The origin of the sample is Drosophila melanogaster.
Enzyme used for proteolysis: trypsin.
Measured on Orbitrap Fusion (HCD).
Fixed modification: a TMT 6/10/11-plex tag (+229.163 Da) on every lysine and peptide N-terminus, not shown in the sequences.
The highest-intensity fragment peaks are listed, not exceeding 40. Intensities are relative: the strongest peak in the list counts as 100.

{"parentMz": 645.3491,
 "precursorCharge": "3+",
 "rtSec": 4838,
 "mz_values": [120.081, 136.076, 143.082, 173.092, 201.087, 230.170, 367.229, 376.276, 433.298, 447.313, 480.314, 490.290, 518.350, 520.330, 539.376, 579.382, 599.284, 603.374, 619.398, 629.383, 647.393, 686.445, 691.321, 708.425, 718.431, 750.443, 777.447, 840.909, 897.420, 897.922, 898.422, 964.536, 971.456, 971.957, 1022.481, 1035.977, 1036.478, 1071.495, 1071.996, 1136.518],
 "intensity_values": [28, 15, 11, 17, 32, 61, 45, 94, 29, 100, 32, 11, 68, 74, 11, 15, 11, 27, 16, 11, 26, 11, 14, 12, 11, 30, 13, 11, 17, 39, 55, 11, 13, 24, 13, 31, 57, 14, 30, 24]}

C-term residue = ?
K, that is, lysine.

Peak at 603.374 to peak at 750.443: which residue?
Observed 147.069, residue mass 147.068, matched to phenylalanine (F).

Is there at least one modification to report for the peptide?
Modified: yes (oxidation on M1).

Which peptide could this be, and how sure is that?
  M(ox)LLFYDGETVSGK (confidence 99%)

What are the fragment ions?
y1 = 376.28, y2 = 433.30, y3 = 520.33, y4 = 619.40, b2 = 490.29, b3 = 603.37, b4 = 750.44, b3-CH4SO = 539.38, b4-CH4SO = 686.45, b6-CH4SO = 964.54, imm F = 120.08, imm Y = 136.08, tag ion = 230.17

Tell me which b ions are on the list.
b2, b3 and b4.

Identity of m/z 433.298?
The annotation at m/z 433.298 is y2, which stands for the last 2 residues (GK), charge 1+.

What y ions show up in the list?
y1, y2, y3 and y4.